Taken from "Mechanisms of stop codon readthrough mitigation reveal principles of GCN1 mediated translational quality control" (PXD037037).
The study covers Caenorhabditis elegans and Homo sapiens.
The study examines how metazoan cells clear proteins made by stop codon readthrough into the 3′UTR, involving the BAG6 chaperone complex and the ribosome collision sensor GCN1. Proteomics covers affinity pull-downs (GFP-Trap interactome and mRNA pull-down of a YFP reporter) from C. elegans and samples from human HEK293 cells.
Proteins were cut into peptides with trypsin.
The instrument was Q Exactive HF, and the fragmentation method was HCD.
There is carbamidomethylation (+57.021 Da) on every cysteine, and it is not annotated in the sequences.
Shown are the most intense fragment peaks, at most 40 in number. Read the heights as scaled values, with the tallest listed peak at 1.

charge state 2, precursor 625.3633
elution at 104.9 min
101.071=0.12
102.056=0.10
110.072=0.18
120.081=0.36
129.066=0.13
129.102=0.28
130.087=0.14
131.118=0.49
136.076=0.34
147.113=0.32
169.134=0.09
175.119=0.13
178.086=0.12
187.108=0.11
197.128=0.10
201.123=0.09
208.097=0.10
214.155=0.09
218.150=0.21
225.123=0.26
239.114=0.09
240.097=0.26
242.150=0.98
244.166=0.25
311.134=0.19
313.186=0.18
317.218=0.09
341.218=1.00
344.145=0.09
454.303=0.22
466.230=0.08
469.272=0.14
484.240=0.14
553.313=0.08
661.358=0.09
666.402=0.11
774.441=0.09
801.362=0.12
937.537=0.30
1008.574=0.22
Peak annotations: 147.113 (y1), 244.166 (y2), 341.218 (y3), 454.303 (y4), 937.537 (y9), 469.272 (y9++), 1008.574 (y10), 242.150 (b2), 313.186 (b3), 129.102 (y1-H2O), 130.087 (y1-NH3), 225.123 (b2-NH3), 214.155 (a2), 484.240 (internal-PTGLD), 101.071 (imm. Q)
Match: LQAPTGLDLPPK [0.99]
Modifications: none
Formula: C57H96N14O17
Calculated mass: 1248.7078 Da
Share of listed intensity explained: 55%
Taxon: Caenorhabditis elegans
Neutral mass: 1248.712 Da
Stretches of unproven order: L1-Q2, P4-D8